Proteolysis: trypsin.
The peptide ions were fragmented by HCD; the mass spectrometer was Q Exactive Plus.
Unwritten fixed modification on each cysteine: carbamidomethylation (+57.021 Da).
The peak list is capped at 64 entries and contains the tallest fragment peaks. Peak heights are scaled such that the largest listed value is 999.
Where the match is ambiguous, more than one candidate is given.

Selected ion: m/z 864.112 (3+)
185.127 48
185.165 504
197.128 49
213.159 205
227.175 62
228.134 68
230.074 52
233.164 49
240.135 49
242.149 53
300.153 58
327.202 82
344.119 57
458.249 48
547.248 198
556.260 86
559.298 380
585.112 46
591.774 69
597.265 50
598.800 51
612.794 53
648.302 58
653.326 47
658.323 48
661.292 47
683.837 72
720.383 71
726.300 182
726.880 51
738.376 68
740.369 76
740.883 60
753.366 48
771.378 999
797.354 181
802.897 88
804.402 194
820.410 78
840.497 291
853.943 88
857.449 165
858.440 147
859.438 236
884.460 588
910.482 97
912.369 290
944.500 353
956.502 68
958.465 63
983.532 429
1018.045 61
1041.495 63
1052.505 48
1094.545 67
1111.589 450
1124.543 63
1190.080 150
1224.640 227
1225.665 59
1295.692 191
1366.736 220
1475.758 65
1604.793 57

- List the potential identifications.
  [Gln->pyro-Glu]-QRAEEEADKAIAALQVLPDTPWR
Posterior probability: 99%

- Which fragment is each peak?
  y3	458.249
y4	559.298
y6	771.378
y7	884.460
y8	983.532
y9	1111.589
y11	1295.692
y12	1366.736
b5	597.265
b6	726.300
b7	797.354
b8	912.369
b10²⁺	556.260
b11²⁺	612.794
b12²⁺	648.302
b13²⁺	683.837
b14²⁺	740.369
b15²⁺	804.402
b16²⁺	853.943
b17²⁺	910.482
y6-H2O	753.366
y9-NH3	1094.545
b10-H2O²⁺	547.248
precursor-NH3³⁺	858.440
AI internal	185.127
VL-CO internal	185.165
VL internal	213.159
QV internal	228.134
LQ internal	242.149
AIAA internal	327.202

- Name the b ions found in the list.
  b5, b6, b7, b8, b10, b11, b12, b13, b14, b15, b16 and b17.